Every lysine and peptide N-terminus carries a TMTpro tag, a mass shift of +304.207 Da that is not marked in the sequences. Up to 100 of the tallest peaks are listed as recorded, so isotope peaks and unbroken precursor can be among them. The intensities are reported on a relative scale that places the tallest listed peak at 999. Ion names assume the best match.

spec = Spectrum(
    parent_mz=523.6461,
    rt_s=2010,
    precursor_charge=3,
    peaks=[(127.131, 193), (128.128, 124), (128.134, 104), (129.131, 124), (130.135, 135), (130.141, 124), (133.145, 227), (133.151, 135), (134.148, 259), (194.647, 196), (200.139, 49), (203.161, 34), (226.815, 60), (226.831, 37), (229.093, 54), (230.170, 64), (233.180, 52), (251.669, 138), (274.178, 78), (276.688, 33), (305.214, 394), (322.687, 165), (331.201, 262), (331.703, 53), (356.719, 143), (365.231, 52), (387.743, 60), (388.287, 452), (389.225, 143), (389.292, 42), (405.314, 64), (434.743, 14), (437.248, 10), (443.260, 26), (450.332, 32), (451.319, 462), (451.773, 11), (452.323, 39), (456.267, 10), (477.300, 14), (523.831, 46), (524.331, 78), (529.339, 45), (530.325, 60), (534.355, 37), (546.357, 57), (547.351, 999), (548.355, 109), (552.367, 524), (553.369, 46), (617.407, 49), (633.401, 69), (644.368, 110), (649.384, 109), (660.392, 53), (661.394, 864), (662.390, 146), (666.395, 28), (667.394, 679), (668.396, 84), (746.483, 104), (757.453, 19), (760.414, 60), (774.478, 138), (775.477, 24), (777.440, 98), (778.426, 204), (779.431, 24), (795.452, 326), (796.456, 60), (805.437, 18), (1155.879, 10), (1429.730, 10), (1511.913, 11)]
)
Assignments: {"661.394": "b3", "667.394": "y3", "552.367": "y2", "451.319": "y1", "305.214": "whole tag", "795.452": "y5", "331.201": "b3++", "134.148": "reporter ion", "133.145": "reporter ion", "778.426": "y5-NH3", "127.131": "reporter ion", "322.687": "b3-NH3++", "389.225": "y5-H2O++", "774.478": "b4", "133.151": "reporter ion", "130.135": "reporter ion", "129.131": "reporter ion", "128.128": "reporter ion", "130.141": "reporter ion", "644.368": "b3-NH3", "649.384": "y3-H2O", "128.134": "reporter ion", "746.483": "a4", "777.440": "y5-H2O", "668.396": "y3 isotope", "633.401": "a3", "796.456": "y5 isotope", "387.743": "b4++", "331.703": "b3++ isotope", "553.369": "y2 isotope", "452.323": "y1 isotope", "534.355": "y2-H2O", "276.688": "y2++", "443.260": "b6-NH3++", "775.477": "b4 isotope", "779.431": "y5-NH3 isotope", "757.453": "b4-NH3", "477.300": "a2", "451.773": "b6++"}
Best match: AERIAGDTK (98%)
Modifications: only the fixed ones | Monoisotopic mass: 1567.9179 Da | Precursor error: -0.9 ppm | Bonds covered: 5 of 8 | Precursor neutral mass: 1567.916 Da

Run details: The protease used was trypsin. The instrument was Orbitrap Fusion Lumos.